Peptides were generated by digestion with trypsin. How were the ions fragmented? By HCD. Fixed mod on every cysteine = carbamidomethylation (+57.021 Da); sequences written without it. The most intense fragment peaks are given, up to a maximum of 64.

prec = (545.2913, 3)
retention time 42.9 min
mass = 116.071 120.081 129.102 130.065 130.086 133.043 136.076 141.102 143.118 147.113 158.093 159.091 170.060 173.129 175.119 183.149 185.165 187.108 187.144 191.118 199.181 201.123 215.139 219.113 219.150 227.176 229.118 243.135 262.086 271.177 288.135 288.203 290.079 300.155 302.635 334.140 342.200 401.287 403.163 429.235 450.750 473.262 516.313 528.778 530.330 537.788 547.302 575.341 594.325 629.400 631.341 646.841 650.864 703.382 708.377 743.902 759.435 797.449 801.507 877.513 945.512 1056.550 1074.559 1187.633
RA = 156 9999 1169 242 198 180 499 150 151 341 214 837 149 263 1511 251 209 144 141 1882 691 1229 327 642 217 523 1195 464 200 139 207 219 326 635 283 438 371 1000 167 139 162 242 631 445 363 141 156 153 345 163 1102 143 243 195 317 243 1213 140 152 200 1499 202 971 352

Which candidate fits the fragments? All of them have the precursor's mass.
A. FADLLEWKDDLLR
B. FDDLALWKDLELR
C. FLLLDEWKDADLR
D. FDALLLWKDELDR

Answer: A (FADLLEWKDDLLR).

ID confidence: confident, 99%
Ions assigned: 120.081 = imm F, 158.093 = y1-NH3, 159.091 = imm W, 175.119 = y1, 191.118 = a2, 199.181 = internal LL-CO, 201.123 = internal DL-CO, 215.139 = internal LE-CO, 219.113 = b2, 227.176 = internal LL, 229.118 = internal DL, 243.135 = internal LE, 271.177 = y2-NH3, 288.203 = y2, 300.155 = internal ADL, 334.140 = b3, 342.200 = internal DLL, 401.287 = y3, 473.262 = y7++, 516.313 = y4, 528.778 = y8-H2O++, 537.788 = y8++, 594.325 = y9++, 631.341 = y5, 650.864 = y10++, 708.377 = y11++, 743.902 = y12++, 759.435 = y6, 945.512 = y7, 1056.550 = y8-H2O, 1074.559 = y8, 1187.633 = y9